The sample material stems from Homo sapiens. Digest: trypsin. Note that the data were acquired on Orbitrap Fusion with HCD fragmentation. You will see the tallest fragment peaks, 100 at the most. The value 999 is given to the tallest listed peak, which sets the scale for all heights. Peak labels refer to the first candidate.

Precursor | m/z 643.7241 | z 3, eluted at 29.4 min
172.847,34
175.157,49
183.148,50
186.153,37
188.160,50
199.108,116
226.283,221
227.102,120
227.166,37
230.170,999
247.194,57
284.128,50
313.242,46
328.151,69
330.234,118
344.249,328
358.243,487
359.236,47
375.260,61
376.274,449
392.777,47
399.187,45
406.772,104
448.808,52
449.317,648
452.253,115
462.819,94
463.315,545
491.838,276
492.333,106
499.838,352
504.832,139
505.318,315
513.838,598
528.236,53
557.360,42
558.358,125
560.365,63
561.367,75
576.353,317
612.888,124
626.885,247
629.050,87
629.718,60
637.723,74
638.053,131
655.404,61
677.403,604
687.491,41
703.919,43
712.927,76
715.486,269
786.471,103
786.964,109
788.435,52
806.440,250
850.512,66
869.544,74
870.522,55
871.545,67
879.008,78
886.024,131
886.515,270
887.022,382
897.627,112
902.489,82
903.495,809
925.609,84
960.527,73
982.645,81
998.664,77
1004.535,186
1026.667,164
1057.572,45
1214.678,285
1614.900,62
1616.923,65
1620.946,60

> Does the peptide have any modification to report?
Yes, report a TMT 6/10/11-plex tag on the N-terminus, a TMT 6/10/11-plex tag on K2 and a TMT 6/10/11-plex tag on K11.

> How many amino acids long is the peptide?
Residue count: 11.

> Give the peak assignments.
y1 at 376.274, y2 at 505.318, y3 at 576.353, y4 at 677.403, y5 at 806.440, y6 at 903.495, y6++ at 452.253, y7 at 1004.535, y9 at 1214.678, y10++ at 786.471, b2 at 715.486, b2++ at 358.243, b3++ at 406.772, b4 at 925.609, b4++ at 463.315, b5 at 1026.667, b5++ at 513.838, b7++ at 626.885, b9++ at 712.927, y5-H2O at 788.435, b5-H2O++ at 504.832, b9-H2O++ at 703.919, a1 at 330.234, a2 at 687.491, a4 at 897.627, precursor-H2O+++ at 637.723, precursor-NH3+++ at 638.053, int. TP at 199.108, int. PE at 227.102, int. TPE at 328.151, int. PETA at 399.187, cleaved tag at 230.170

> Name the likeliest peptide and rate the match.
[TMT6plex]-QK[TMT6plex]PITPETAEK[TMT6plex]
Match probability: 99%

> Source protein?
Cell division control protein 42 homolog (CDC42, P60953), residues 134 to 144.